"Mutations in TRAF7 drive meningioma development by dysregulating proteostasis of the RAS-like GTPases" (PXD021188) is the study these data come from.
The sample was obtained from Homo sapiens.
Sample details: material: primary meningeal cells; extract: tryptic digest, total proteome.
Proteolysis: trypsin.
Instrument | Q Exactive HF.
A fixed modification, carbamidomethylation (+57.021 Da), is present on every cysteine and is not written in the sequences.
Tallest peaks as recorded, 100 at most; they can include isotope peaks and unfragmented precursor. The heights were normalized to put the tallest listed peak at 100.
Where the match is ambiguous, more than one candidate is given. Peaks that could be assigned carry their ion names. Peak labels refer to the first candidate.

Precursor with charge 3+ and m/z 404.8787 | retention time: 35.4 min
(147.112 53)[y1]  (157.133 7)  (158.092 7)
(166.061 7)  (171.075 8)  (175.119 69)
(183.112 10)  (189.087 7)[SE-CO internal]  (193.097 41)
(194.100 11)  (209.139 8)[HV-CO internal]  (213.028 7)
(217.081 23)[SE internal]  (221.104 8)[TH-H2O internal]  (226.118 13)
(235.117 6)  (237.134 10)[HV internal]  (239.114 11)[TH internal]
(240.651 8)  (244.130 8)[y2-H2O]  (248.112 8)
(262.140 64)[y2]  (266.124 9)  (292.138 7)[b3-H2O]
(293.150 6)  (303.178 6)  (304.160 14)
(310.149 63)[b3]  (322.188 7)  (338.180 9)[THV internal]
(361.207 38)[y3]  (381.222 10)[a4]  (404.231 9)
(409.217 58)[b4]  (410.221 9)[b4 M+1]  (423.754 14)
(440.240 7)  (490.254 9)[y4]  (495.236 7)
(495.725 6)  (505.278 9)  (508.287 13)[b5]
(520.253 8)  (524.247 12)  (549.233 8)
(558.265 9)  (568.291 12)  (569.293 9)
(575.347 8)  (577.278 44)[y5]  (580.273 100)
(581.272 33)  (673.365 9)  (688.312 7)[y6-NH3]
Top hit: ATHVVQSEVDK
Confidence: confident, 99%
Other candidates: none close
Monoisotopic mass: 1211.6146 Da
Precursor mass error: -0.3 ppm
Share of listed intensity explained: 48%
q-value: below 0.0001
Protein: ELMO domain-containing protein 2 (ELMOD2, Q8IZ81)
Location: 62-72
Stretches of unproven order: A1-H3